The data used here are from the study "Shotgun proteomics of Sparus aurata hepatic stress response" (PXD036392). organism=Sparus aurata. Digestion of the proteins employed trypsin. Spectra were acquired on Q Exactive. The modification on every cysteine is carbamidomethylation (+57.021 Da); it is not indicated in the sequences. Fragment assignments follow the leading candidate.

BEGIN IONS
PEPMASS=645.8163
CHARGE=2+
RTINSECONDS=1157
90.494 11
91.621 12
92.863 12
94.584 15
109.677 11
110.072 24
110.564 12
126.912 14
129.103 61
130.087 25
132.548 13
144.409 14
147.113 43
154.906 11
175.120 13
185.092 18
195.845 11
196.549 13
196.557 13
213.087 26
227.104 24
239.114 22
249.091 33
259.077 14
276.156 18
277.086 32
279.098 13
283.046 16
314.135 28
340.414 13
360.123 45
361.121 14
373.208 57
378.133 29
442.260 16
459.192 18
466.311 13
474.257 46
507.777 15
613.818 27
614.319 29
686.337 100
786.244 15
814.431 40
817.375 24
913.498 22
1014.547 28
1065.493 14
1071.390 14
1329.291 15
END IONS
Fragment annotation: 147.113 y1, 276.156 y2, 373.208 y3, 474.257 y4, 686.337 y6, 814.431 y7, 913.498 y8, 1014.547 y9, 507.777 y9(2+), 277.086 b2, 378.133 b3, 817.375 b7, 129.103 y1-H2O, 130.087 y1-NH3, 213.087 b2-CH4SO, 259.077 b2-H2O, 314.135 b3-CH4SO, 360.123 b3-H2O, 459.192 b4-H2O, 249.091 a2, 613.818 precursor-CH4SO(2+), 227.104 PE internal, 614.319 precursor-CH4SO(2+) isotope
Suggested sequence: M[+15.9949]ETVKPDTPEK (prob. 99%)
Modified residues: oxidation on M1
Elemental formula: C54H91N13O21S
Error: +0.6 ppm
Explained intensity: 67%
From protein: Eukaryotic translation initiation factor 5 (EIF5, A0A671WK97)
Protein positions: 446-456
Order not shown by the fragments: M1-E2, P6-D7